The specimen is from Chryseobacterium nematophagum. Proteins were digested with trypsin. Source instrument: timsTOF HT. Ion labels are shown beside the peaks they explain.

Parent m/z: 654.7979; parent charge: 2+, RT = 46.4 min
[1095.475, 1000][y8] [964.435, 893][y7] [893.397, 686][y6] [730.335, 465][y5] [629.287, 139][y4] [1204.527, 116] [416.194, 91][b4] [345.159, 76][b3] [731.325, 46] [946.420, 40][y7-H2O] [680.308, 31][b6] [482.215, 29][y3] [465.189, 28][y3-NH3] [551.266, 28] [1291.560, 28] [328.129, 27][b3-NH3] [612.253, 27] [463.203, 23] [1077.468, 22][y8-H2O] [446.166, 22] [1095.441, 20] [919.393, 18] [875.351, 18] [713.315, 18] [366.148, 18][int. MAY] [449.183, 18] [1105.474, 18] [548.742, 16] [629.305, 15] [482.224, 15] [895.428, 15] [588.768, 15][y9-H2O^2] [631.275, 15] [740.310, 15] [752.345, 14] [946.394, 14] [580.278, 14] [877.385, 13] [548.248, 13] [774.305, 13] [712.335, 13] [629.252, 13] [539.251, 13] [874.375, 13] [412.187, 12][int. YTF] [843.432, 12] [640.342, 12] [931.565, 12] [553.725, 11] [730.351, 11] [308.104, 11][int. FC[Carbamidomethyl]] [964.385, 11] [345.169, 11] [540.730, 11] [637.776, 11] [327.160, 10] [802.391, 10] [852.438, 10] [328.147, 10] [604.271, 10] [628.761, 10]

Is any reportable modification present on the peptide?
Yes. On the peptide: carbamidomethylation on C8.

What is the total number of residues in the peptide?
Its length is 10 residues.

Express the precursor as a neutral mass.
1307.581 Da; that is (m/z − 1.00728) times 2.

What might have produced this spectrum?
  NVMAYTFC[Carbamidomethyl]FR - 99%